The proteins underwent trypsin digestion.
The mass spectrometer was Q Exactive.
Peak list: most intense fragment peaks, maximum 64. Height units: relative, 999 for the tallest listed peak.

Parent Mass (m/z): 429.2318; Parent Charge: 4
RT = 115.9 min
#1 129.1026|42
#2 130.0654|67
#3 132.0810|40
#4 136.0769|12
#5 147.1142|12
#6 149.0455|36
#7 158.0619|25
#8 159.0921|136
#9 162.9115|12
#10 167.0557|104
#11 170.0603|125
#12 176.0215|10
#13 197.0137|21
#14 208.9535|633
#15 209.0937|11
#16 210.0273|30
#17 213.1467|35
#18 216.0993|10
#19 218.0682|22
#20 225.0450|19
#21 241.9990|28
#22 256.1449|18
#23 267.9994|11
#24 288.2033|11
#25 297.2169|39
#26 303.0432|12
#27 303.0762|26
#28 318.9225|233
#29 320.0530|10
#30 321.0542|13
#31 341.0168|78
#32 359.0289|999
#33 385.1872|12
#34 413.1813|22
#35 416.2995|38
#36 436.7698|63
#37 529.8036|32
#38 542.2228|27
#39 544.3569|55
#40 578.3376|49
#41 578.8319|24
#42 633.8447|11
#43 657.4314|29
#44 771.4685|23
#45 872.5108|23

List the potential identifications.
WDKEPWTNLQLRK (confident)

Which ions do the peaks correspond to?
129.1026 is y1-H2O, 147.1142 is y1, 159.0921 is imm W, 413.1813 is b3-NH3, 416.2995 is y3, 436.7698 is y7^2, 529.8036 is y8^2, 542.2228 is b4-NH3, 544.3569 is y4, 578.3376 is y9^2, 633.8447 is y10-H2O^2, 657.4314 is y5, 771.4685 is y6

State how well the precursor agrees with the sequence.
m/z (calc) = 429.2322; error = -1.0 ppm.